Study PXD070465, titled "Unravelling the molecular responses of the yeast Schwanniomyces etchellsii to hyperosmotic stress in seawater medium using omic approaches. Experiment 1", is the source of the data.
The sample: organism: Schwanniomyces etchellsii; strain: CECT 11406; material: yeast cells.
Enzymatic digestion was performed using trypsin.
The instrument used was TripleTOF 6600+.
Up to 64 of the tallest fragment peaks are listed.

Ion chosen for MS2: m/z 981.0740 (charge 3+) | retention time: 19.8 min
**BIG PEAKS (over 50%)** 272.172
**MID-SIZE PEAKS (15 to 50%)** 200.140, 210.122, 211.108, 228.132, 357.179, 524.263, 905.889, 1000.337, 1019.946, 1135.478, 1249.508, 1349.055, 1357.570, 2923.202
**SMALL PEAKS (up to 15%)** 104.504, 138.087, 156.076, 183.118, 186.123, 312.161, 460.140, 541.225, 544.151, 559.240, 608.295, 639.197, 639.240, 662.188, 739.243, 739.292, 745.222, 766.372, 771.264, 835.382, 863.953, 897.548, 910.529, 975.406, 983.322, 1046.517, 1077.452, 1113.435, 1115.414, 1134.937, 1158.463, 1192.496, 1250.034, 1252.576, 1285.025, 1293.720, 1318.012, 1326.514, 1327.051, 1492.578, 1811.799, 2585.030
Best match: QVESDNDDDIGDEEQDEELLEHDPR
Conf.: 0.90
Modified residues: none
Chemical formula: C117H177N33O56
Calculated monoisotopic mass: 2940.2017 Da
Precursor mass error: -0.5 ppm
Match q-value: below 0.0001
Precursor neutral mass: 2940.200 Da
Order not shown by the fragments: Q1-V2, N6-D7, D9-I10, G11-Q15, D16-L19, L20-E21, H22-D23, P24-R25
Fragment matches:
mz,ion
200.14,a(2)
210.12,b(2)-H2O
211.11,b(2)-NH3
228.13,b(2)
272.17,y(2)
357.18,b(3)
524.26,y(4)
541.23,b(5)-H2O
559.24,b(5)
766.37,y(6)
771.26,b(7)-NH3
905.89,y(15)++
975.41,prec-NH3+++
1000.34,b(9)-H2O
1019.95,y(17)++
1077.45,y(18)++
1113.44,b(10)-H2O
1249.51,y(21)++
1252.58,y(10)
1326.51,b(23)-H2O++
1349.06,y(23)-NH3++
1357.57,y(23)++
2585.03,y(22)